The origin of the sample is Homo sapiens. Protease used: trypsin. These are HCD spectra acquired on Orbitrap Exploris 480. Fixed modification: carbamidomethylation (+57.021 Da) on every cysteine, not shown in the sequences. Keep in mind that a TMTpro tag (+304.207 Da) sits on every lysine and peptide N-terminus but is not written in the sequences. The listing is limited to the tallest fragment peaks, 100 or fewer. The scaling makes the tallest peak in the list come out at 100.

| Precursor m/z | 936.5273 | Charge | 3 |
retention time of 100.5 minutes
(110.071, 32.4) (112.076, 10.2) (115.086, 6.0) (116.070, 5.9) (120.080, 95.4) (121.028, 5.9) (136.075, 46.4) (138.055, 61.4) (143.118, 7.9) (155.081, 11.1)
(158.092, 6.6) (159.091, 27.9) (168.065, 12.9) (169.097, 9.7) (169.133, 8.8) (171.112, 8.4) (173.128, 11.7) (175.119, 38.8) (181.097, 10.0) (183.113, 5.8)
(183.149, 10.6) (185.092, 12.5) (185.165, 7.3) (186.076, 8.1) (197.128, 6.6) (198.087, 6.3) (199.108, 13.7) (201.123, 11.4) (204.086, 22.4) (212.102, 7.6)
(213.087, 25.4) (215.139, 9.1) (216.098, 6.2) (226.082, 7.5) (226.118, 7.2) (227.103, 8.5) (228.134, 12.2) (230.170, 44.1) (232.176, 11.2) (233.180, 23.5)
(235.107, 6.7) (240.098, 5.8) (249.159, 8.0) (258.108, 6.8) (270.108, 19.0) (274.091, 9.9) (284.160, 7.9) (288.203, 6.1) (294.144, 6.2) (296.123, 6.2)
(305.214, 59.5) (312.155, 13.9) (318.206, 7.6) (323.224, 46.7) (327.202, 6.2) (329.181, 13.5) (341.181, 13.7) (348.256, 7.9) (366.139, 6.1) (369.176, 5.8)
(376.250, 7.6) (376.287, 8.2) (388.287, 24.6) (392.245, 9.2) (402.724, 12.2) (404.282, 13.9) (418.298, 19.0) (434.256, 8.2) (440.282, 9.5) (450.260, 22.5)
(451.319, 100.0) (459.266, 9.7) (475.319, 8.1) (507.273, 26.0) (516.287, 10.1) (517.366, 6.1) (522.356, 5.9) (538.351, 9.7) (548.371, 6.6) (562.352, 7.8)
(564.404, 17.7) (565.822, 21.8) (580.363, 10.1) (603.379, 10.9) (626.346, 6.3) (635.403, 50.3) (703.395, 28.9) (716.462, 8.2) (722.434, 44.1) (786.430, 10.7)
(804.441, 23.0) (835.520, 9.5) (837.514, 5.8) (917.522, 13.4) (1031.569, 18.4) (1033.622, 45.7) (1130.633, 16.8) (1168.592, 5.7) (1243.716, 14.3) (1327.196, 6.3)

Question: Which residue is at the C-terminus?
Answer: It is lysine (K).

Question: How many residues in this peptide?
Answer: 21 residues in total.

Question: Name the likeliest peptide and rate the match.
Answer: {"SDPVTLNVLYGPDVPTISPSK": "99%"}

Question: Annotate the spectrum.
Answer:
136.075 Y immonium
270.108 internal GPD
305.214 tag ion
312.155 internal DPV
318.206 y3(2+)
327.202 internal LNV
329.181 internal TLN
369.176 internal GPDV
392.245 b1
440.282 internal LNVL
451.319 y1
507.273 b2
538.351 y2
635.403 y3
703.395 b4
722.434 y4
786.430 b5-H2O
804.441 b5
835.520 y5
917.522 b6
1031.569 b7
1033.622 y7
1130.633 b8
1243.716 b9

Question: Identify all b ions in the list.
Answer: b1, b2, b4, b5, b6, b7, b8 and b9.

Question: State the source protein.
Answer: Cell adhesion molecule CEACAM6 (CEACAM6, P40199), residues 226 to 246.

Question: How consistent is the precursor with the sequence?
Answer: By calculation the m/z is 936.5277, which means an error of -0.5 ppm.

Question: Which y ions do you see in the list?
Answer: y1, y2, y3, y4, y5 and y7.